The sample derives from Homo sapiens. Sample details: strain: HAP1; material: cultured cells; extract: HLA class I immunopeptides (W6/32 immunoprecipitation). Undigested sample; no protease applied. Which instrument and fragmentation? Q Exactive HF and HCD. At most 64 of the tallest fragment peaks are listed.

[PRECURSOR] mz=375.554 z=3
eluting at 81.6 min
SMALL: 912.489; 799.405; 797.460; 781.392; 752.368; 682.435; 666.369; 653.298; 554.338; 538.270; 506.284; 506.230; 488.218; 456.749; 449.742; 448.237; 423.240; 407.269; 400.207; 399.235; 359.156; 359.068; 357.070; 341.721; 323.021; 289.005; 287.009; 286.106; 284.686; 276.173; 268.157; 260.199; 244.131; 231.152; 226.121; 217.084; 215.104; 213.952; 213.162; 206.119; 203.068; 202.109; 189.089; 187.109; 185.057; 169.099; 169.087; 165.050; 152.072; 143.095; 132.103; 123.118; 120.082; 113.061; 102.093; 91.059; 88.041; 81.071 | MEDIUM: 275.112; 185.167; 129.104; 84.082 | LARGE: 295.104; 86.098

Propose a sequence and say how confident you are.
IVDDKFFKL
Certainty: 99%

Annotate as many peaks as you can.
Imm-K-17 at 84.082; Imm-L/I at 86.098; Imm-D at 88.041; Imm-F at 120.082; y1 at 132.103; a2 at 185.167; internal-VD-28 at 187.109; b2 at 213.162; internal-VD at 215.104; internal-DK at 244.131; y2 at 260.199; internal-KF at 276.173; y5(2+) at 341.721; internal-DDK at 359.156; y6(2+) at 399.235; y3 at 407.269; internal-KFF at 423.240; y7-17(2+) at 448.237; y7(2+) at 456.749; internal-DDKF at 506.230; y8(2+) at 506.284; internal-DKFF at 538.270; y4 at 554.338; y5 at 682.435; y6 at 797.460; y7 at 912.489

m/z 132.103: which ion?
It is y1 at m/z 132.103: the last residue (L), charge 1+.